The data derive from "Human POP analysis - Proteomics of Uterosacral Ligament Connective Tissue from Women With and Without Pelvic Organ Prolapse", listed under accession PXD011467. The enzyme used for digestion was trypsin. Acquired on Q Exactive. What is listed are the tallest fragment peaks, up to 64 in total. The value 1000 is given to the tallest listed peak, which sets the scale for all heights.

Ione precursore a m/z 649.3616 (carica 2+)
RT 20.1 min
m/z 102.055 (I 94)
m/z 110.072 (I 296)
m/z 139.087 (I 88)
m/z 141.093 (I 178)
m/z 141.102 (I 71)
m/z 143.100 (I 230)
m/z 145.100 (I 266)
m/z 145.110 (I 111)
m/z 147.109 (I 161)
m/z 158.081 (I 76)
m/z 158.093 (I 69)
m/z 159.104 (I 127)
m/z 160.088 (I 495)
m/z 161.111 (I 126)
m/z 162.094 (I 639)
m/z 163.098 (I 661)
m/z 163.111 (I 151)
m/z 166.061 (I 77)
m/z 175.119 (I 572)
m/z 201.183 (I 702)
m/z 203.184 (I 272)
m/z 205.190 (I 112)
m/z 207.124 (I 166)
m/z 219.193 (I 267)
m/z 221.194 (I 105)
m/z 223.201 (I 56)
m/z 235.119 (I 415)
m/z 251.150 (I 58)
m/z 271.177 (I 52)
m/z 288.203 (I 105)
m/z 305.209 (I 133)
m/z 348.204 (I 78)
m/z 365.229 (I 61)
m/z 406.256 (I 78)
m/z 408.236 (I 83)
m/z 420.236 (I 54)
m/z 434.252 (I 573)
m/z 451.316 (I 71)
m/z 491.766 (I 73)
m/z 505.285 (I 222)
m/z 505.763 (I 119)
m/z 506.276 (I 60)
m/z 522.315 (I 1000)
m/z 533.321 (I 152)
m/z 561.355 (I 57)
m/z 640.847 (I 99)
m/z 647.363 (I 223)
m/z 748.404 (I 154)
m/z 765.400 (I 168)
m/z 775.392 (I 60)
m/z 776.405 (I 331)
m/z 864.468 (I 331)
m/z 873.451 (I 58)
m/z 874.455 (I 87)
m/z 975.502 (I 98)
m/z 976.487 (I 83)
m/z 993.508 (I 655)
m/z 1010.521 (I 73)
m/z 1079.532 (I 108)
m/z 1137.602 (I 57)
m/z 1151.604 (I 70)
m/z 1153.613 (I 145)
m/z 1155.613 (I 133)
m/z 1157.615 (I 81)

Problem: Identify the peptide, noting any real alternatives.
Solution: {"[+304.2054]-Q[+0.9840]VNEPHIR": 0.99}

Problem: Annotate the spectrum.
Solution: 102.055 (Imm-E) | 110.072 (Imm-H) | 158.093 (y1-NH3) | 175.119 (y1) | 207.124 (int(PH-CO)) | 235.119 (int(PH)) | 251.150 (int(HI)) | 271.177 (y2-NH3) | 288.203 (y2) | 348.204 (int(PHI)) | 406.256 (a1) | 408.236 (y3-NH3) | 434.252 (b1) | 505.285 (y4-NH3) | 505.763 (b6²⁺) | 522.315 (y4) | 533.321 (b2) | 640.847 (parent-NH3²⁺) | 647.363 (b3) | 765.400 (y6) | 776.405 (b4) | 864.468 (y7) | 873.451 (b5) | 1010.521 (b6)